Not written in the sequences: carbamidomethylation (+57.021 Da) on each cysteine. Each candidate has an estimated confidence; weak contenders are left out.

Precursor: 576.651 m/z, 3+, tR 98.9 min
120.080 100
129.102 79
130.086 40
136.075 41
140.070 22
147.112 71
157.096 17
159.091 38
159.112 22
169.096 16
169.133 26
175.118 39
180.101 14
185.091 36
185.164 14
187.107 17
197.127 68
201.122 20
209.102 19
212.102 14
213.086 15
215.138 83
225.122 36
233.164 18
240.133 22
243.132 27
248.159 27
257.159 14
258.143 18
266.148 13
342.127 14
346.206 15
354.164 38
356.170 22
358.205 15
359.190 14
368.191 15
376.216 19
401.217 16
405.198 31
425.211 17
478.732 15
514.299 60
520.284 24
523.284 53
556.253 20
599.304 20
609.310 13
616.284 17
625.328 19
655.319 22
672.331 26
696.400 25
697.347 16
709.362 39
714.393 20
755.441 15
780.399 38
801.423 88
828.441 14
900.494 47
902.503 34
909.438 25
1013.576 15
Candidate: VPSVSSSALVSSLHMVK
Estimated probability: 90%
PTMs: none | Bonds covered: 6 of 16 | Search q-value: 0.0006 | From protein: Coatomer subunit gamma (COPG2, A0A671Z1E9) | Position in protein: 152-168 | Precursor neutral mass: 1726.931 Da | Order taken from the database: V1-P2, S3-A8, S12-V16
Matched peaks: 129.10 y1-H2O, 130.09 y1-NH3, 147.11 y1, 169.13 a2, 197.13 b2, 266.15 b3-H2O, 359.19 SSAL internal, 401.22 y7 2+, 425.21 SSLH internal, 697.35 b8-H2O, 714.39 y6, 801.42 y7, 828.44 b9, 900.49 y8, 1013.58 y9

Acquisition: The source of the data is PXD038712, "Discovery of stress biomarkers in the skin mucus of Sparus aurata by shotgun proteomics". Organism of origin: Sparus aurata. Experimental condition: material: skin mucus; treatment: hypoxia. The sample was digested using trypsin. Tandem mass spectra were obtained on Q Exactive.